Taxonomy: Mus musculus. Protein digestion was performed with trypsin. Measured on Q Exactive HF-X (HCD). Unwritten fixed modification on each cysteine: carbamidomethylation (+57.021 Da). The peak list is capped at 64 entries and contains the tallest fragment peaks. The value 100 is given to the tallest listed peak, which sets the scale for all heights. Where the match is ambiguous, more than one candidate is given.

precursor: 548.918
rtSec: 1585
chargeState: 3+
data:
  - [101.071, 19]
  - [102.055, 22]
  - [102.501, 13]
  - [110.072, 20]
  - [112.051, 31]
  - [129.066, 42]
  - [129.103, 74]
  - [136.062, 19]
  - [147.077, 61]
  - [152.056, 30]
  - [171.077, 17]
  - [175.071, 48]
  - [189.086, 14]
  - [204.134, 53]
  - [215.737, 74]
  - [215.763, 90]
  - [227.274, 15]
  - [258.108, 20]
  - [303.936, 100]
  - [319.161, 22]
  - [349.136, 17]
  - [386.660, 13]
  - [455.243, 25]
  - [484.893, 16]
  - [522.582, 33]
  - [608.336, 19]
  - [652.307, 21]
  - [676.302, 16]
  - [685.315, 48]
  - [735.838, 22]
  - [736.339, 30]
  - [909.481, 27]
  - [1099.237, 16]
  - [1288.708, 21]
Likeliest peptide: SSTSDEEPKDHLN(+0.98)GK
Confidence: strong, 90%
PTMs: deamidation on N13
Molecular formula: C66H105N19O30
Calculated mass: 1643.7275 Da
Cleavages seen: 5 of 14
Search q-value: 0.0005
Species: Mus musculus
Observed mass: 1643.732 Da
Peak identities: 102.055 [imm(E)], 110.072 [imm(H)], 129.103 [y1-H2O], 147.077 [a2], 175.071 [b2], 204.134 [y2], 258.108 [b3-H2O], 319.161 [y3], 455.243 [y8²⁺], 685.315 [y12²⁺], 735.838 [y13²⁺], 736.339 [y13²⁺+i], 909.481 [y8]